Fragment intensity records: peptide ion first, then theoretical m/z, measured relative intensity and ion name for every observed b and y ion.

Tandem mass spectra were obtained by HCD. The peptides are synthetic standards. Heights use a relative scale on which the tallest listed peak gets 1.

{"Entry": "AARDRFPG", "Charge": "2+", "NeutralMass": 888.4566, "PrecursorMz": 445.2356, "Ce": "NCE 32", "peakList": [[143.081,0.11,"b2"],[173.092,1.00,"y2"],[285.659,0.80,"b5++"],[299.183,0.08,"b3"],[320.160,0.08,"y3"],[359.193,0.17,"b6++"],[374.198,0.04,"y6++"],[407.720,0.05,"b7++"],[409.717,0.06,"y7++"],[414.210,0.30,"b4"],[476.262,0.24,"y4"],[570.311,0.04,"b5"],[591.289,0.30,"y5"]]}

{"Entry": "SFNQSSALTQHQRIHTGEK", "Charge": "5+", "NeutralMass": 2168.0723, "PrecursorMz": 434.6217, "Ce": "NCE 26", "peakList": [[147.113,0.14,"y1"],[235.108,0.23,"b2"],[276.155,0.02,"y2"],[333.177,0.02,"y3"],[349.151,0.11,"b3"],[369.200,0.03,"y9+++"],[411.886,0.02,"y10+++"],[420.738,0.03,"y7++"],[434.225,0.59,"y4"],[445.569,0.48,"y11+++"],[483.264,0.89,"y12+++"],[484.767,0.14,"y8++"],[506.943,0.72,"y13+++"],[535.953,0.63,"y14+++"],[553.297,0.65,"y9++"],[564.241,0.06,"b5"],[564.964,0.12,"y15+++"],[571.283,0.03,"y5"],[617.326,0.22,"y10++"],[667.850,1.00,"y11++"],[724.392,0.42,"y12++"],[759.910,0.09,"y13++"]]}

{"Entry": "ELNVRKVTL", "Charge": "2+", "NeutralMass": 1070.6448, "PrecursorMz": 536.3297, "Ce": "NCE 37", "peakList": [[132.102,0.24,"y1"],[233.150,0.60,"y2"],[243.134,0.27,"b2"],[357.177,0.14,"b3"],[420.259,0.09,"b7++"],[470.782,0.17,"b8++"],[471.808,0.11,"y8++"],[612.346,0.13,"b5"],[616.414,0.36,"y5"],[715.482,0.31,"y6"],[740.441,0.46,"b6"],[829.525,1.00,"y7"],[839.510,0.31,"b7"]]}

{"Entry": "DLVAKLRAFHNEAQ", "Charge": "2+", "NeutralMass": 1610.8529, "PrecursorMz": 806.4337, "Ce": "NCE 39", "peakList": [[147.076,0.21,"y1"],[218.114,0.13,"y2"],[229.118,1.00,"b2"],[328.187,0.28,"b3"],[398.756,0.06,"b7++"],[399.224,0.05,"b4"],[461.199,0.02,"y4"],[576.338,0.12,"b10++"],[598.258,0.07,"y5"],[633.359,0.14,"b11++"],[640.403,0.05,"b6"],[697.881,0.07,"b12++"],[733.399,0.02,"b13++"],[745.326,0.01,"y6"],[796.504,0.14,"b7"],[816.363,0.01,"y7"],[972.465,0.06,"y8"],[1014.609,0.09,"b9"],[1085.549,0.11,"y9"],[1151.668,0.09,"b10"],[1213.644,0.11,"y10"],[1265.711,0.02,"b11"],[1284.681,0.19,"y11"],[1383.749,0.06,"y12"],[1394.754,0.02,"b12"]]}

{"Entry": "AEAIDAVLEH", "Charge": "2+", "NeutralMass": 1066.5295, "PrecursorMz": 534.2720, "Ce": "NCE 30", "peakList": [[156.077,0.27,"y1"],[201.087,1.00,"b2"],[272.124,0.72,"b3"],[285.119,0.20,"y2"],[385.208,0.03,"b4"],[398.203,0.28,"y3"],[497.272,0.13,"y4"],[500.235,0.02,"b5"],[568.309,0.22,"y5"],[683.336,0.80,"y6"],[796.420,0.31,"y7"],[867.457,0.53,"y8"],[996.500,0.01,"y9"]]}